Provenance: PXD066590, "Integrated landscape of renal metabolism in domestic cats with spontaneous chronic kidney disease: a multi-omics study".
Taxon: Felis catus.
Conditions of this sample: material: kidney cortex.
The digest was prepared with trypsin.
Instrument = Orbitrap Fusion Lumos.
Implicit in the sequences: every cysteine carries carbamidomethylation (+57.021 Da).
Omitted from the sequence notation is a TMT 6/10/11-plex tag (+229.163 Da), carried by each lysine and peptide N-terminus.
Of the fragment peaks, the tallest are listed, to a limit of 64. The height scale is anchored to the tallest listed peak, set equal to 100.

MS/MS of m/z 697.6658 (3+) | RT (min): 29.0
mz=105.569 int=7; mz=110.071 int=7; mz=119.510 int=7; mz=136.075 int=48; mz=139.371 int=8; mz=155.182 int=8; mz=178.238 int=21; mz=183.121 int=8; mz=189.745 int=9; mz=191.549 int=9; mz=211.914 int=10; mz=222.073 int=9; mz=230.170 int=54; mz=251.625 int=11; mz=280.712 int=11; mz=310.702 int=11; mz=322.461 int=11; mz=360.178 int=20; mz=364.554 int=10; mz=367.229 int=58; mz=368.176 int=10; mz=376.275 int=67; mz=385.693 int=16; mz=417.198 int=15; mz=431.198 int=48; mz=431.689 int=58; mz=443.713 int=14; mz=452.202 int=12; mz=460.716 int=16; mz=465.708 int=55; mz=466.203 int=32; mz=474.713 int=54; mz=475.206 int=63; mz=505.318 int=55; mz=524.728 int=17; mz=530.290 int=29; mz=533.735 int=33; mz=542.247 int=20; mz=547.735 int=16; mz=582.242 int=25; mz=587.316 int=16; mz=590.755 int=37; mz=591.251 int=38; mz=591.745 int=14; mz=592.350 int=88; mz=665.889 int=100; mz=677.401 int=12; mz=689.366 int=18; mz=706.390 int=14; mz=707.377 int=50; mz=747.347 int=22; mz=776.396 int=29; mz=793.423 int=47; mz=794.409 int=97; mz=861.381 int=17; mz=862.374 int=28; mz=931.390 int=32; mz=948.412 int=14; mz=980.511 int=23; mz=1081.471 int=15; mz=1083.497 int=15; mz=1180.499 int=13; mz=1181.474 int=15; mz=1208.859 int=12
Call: HYGCNSYSVSN(+0.98)SEK, likely, 75%
Peak identities:
- 794.409: y5
- 592.350: y3
- 376.275: y1
- 367.229: b1
- 465.708: b6-H2O++
- 505.318: y2
- 474.713: b6++
- 230.170: cleaved tag
- 707.377: y4
- 136.075: immonium Y
- 431.198: b5++
- 591.251: b8-NH3++
- 590.755: b8-H2O++
- 931.390: b6-NH3
- 466.203: b6-NH3++
- 530.290: b2
- 776.396: y5-H2O
- 980.511: y7
- 747.347: b4
- 689.366: y4-H2O
- 861.381: b5
- 587.316: b3
- 547.735: b7-NH3++
- 948.412: b6
- 1180.499: b8-H2O
- 110.071: immonium H